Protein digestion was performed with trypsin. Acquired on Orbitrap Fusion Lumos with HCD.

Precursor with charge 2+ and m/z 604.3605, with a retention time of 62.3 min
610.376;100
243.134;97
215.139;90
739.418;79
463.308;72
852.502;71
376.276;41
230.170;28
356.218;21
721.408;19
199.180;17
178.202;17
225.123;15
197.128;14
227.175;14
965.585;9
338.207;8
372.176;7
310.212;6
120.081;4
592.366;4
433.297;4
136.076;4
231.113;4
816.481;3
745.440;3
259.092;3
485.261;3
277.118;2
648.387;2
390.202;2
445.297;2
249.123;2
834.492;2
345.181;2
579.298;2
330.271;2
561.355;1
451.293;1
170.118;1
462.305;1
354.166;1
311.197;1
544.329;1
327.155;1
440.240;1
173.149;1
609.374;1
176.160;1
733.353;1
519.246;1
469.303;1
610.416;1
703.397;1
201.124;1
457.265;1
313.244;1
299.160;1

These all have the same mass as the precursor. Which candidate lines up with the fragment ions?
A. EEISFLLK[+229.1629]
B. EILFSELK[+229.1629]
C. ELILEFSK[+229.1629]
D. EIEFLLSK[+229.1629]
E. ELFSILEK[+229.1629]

Final answer: C, ELILEFSK[+229.1629]. Tally of matched b and y ions: 3 for A, 5 for B, 9 for C, 6 for D and 5 for E.

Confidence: secure
Peak identities: 376.28 -> y1 +K[+229.1629] | 463.31 -> y2 +S | 610.38 -> y3 +F | 739.42 -> y4 +E | 852.50 -> y5 +L | 965.59 -> y6 +I | 243.13 -> b2 +EL | 356.22 -> b3 +I | 469.30 -> b4 +L | 445.30 -> y2-H2O | 592.37 -> y3-H2O | 721.41 -> y4-H2O | 834.49 -> y5-H2O | 225.12 -> b2-H2O | 338.21 -> b3-H2O | 451.29 -> b4-H2O | 215.14 -> a2 | 199.18 -> int. LI-CO | 227.18 -> int. LI | 249.12 -> int. EF-CO | 277.12 -> int. EF | 390.20 -> int. LEF | 120.08 -> imm(F) | 230.17 -> cleaved tag